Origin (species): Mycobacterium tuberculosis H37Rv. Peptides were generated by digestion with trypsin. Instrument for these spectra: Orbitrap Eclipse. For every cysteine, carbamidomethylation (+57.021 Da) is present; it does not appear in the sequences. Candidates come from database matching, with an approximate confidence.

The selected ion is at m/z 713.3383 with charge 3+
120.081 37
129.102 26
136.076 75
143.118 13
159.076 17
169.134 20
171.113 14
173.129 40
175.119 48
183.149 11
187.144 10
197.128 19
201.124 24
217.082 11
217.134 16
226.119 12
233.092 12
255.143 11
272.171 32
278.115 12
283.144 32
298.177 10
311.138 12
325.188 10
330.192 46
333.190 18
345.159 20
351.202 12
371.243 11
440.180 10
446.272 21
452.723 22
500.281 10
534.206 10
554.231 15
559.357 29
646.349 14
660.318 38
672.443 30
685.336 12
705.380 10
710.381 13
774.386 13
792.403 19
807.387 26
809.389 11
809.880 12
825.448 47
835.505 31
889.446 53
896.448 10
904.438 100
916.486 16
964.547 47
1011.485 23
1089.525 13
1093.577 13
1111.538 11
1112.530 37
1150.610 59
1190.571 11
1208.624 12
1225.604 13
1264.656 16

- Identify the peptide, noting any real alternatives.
  #1 YFENPTPVTGQPFCEVPR, 99%

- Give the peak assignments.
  [(904.438, "y_7"), (136.076, "imm. Y"), (175.119, "y_1"), (660.318, "y_5"), (120.081, "imm. F"), (283.144, "a_2"), (272.171, "y_2"), (807.387, "y_6"), (452.723, "y_7 2+"), (554.231, "b_4"), (1089.525, "y_9"), (311.138, "b_2"), (685.336, "y_12-NH3 2+"), (1190.571, "y_10"), (255.143, "y_2-NH3"), (371.243, "y_3"), (298.177, "TPV internal"), (534.206, "PFCE internal"), (500.281, "y_4"), (440.180, "b_3")]

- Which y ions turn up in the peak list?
  y1, y2, y3, y4, y5, y6, y7, y9 and y10.

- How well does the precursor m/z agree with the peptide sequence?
  We calculate m/z 713.3386, so the error is -0.4 ppm.

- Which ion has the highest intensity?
  m/z 904.438: y_7, the last 7 residues (PFCEVPR), charge 1+.